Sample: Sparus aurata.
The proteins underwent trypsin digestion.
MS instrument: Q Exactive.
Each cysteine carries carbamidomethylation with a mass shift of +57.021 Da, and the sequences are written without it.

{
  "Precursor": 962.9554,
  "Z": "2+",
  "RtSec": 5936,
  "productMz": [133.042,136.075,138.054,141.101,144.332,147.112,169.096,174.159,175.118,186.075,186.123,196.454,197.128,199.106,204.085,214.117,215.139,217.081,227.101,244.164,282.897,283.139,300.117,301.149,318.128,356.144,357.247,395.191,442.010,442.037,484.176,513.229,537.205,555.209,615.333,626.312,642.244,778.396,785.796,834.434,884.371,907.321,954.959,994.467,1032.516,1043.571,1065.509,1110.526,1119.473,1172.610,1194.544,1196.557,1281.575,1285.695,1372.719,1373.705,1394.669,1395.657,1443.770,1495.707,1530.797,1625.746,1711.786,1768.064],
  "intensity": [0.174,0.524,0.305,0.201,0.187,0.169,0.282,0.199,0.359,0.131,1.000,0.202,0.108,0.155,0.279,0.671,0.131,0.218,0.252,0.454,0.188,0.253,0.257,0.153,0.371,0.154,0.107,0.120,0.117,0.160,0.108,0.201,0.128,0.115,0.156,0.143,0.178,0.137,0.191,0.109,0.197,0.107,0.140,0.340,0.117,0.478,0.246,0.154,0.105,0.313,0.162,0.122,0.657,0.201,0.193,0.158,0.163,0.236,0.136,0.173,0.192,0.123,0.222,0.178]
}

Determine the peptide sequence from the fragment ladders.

Charge 2+ and m/z 962.9554 put the neutral mass of the precursor at 1923.896 Da.

y ladder as read from the C-terminus, with water plus a proton (19.018) as the base:
y1 147.112: +128.094 = K
y2 244.164: +97.052 = P
y3 357.247: +113.083 = L/I
y5 615.333: +258.086 = a mass that would fit E + E
y6 778.396: +163.063 = Y
y8 994.467: +216.071 = possibly D + T, or E + S (order not shown)
y9 1065.509: +71.042 = A
y10 1194.544: +129.035 = E
y11 1281.575: +87.031 = S
y12 1394.669: +113.094 = L/I
y13 1495.707: +101.038 = T
y15 1711.786: +216.079 = possibly D + T, or E + S (order not shown)
Subtracting the last y ion from MH+: 213.12 = possibly G + R, or N + V (order not shown)

The b series goes from the N-terminus, and its starting value is a proton (1.007):
b2 214.117: +213.110 = possibly G + R, or N + V (order not shown)
b3 301.149: +87.032 = S

Across the two ladders, b 301.149 to the complement of y 1495.707: 129.05 = E

From these steps alone: [213.110]SETLSEA[216.071]Y[258.086]LPK. Leu and Ile weigh the same, so both are written L.

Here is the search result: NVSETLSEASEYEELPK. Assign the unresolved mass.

NV accounts for the 213.110 gap (calc. 213.111).
SE accounts for the 216.071 gap (calc. 216.075).
EE accounts for the 258.086 gap (calc. 258.085).
The peptide's calculated mass is 1923.895 Da.

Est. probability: 99%
Annotation: 186.123 = a2 | 214.117 = b2 | 1281.575 = y11 | 136.075 = imm Y | 244.164 = y2 | 318.128 = int. SET | 994.467 = y8 | 300.117 = int. SET-H2O | 283.139 = b3-H2O | 1065.509 = y9 | 1711.786 = y15 | 217.081 = int. SE | 513.229 = b5-H2O | 1495.707 = y13 | 147.112 = y1 | 1394.669 = y12 | 1194.544 = y10 | 615.333 = y5 | 301.149 = b3 | 626.312 = b6-H2O | 778.396 = y6 | 215.139 = int. TL | 197.128 = int. TL-H2O | 357.247 = y3